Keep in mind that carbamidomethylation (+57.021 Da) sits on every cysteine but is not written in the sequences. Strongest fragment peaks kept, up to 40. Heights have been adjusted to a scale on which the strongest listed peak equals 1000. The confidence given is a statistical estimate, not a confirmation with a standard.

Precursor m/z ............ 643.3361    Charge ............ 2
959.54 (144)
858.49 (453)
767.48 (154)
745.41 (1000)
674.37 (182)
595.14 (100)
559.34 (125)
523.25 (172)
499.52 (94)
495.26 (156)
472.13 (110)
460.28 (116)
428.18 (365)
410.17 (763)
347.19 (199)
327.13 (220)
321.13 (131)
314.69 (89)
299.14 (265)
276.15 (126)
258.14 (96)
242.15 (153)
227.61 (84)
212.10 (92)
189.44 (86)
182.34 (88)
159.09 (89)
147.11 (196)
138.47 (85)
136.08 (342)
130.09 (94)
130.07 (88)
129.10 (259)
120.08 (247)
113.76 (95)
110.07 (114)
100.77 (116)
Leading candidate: (pyro)-QSGATIADVLAEK
Estimated confidence: almost certain
Mods: cyclisation to pyroglutamate on the N-terminus
Formula: C55H92N14O21
Monoisotopic mass: 1284.6561 Da
Intensity explained: 66%
Bonds covered: 9 of 12
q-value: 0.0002
Organism: Mycobacterium tuberculosis
Precursor neutral mass: 1284.658 Da
Residues the ladder does not order: Q1-A4
Annotation:
mz,ion
745.41,y7+
410.17,b5-H2O+
858.49,y8+
428.18,b5+
299.14,a4+
129.10,y1-H2O+
327.13,b4+
347.19,y3+
147.11,y1+
674.37,y6+
523.25,b6-H2O+
959.54,y9+
276.15,y2+
559.34,y5+
460.28,y4+
258.14,y2-H2O+
130.09,y1-NH3+

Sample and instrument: Species in the dataset: Homo sapiens and Mycobacterium tuberculosis H37Rv. The sample: material: exhaled breath condensate; extract: total protein, trypsin digest. The digest was prepared with trypsin. Instrument for these spectra: Q Exactive HF-X.